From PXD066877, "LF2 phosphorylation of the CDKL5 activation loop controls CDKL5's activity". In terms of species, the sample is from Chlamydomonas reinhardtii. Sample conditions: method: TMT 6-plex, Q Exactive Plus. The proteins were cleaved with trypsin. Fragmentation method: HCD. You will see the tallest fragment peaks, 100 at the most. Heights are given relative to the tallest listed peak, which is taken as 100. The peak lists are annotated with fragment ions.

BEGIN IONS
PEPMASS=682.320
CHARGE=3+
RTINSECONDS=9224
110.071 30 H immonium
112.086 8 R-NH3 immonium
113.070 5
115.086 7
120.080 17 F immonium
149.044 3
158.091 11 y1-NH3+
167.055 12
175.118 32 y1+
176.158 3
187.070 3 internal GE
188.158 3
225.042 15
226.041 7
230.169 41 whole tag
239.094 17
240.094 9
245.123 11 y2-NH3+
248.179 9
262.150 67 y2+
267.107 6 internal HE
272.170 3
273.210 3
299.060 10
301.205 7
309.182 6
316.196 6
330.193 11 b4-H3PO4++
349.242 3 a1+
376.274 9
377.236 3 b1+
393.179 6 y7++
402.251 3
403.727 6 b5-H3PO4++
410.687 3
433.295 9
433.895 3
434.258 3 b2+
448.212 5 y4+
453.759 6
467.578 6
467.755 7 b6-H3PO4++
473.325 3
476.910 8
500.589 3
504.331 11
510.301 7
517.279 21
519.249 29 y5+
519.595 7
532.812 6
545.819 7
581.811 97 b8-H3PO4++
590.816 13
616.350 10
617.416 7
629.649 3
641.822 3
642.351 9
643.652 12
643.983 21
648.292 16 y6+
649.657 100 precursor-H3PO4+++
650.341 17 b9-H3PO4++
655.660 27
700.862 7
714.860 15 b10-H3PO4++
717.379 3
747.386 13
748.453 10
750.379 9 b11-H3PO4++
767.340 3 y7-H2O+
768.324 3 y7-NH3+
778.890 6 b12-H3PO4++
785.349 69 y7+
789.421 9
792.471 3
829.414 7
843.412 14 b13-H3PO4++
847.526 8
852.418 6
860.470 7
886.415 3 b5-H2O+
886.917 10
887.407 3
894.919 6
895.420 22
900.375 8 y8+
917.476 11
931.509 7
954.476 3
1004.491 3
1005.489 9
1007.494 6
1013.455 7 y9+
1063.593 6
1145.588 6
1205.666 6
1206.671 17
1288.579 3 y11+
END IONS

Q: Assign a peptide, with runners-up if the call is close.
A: (+229.16)-FGS(+79.97)RFQLDHEAGESR
How sure: near certain, 99%
Alternative assignments: nothing close

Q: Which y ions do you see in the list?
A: y1, y2, y4, y5, y6, y7, y8, y9 and y11.

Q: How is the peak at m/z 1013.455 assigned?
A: m/z: 1013.455 | Ion: y9+ | Description: the last 9 residues (LDHEAGESR), charge 1+

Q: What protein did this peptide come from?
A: Uncharacterized protein (CHLRE_12g517050v5, A8J6A9), residues 78 to 92.

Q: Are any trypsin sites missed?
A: No cut occurred after R4, so the count is 1.